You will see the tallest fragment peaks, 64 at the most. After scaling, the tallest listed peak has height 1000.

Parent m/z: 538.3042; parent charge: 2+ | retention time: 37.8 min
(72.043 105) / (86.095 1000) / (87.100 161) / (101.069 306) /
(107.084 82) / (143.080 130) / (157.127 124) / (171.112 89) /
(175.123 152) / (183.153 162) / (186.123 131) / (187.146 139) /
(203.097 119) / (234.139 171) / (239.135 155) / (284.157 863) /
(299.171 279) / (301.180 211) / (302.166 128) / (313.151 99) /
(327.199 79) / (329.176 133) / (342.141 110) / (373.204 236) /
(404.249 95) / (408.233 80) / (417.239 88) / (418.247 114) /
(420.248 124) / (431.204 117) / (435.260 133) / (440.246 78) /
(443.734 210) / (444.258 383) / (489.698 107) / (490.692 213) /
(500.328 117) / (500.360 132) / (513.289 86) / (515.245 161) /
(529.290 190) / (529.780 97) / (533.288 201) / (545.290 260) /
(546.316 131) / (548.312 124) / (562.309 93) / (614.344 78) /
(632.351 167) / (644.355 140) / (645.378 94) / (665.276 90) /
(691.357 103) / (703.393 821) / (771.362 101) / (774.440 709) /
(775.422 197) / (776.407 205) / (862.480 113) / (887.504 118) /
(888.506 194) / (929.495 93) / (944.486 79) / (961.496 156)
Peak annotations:
234.14  y2
404.25  y4
533.29  y5
632.35  y6
703.39  y7
774.44  y8
887.50  y9
444.26  y9 2+
302.17  b3
373.20  b4
929.50  b10
614.34  y6-H2O
435.26  y9-H2O 2+
284.16  b3-H2O
529.29  p-H2O 2+
529.78  p-NH3 2+
143.08  int. AA
171.11  int. AV
86.10  imm. L/I
Possible sequences:
- STIAAVEGISK (confidence 99%)
Modifications: none
Elemental formula: C46H82N12O17
Share of listed intensity explained: 48%
Bond coverage: 8 of 10
Protein: Cysteine proteinase RD21a (L484_008884, W9RJD1)
Location: 162-172
Precursor neutral mass: 1074.594 Da
Termini: one end was not made by the enzyme
Residues whose order the peaks leave open: S1-T2, G8-I9

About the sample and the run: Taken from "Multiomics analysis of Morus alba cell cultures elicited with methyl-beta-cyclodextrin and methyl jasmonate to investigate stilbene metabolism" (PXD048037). The analysed material came from Morus alba. Morus alba cell suspension cultures were elicited with methyl-beta-cyclodextrin plus methyl jasmonate to study stilbene biosynthesis. Elicited and control cultures were sampled over a time course, and label-free proteomics was run at 24, 48 and 72 hours alongside RNA-seq used to reannotate the genome. Experimental condition: material: suspension culture cells; extract: total protein, phenol extraction, tryptic digest; time: 24 h. Protein cleavage by trypsin. Spectra were acquired by CID fragmentation; the instrument was 6550 iFunnel Q-TOF LC/MS.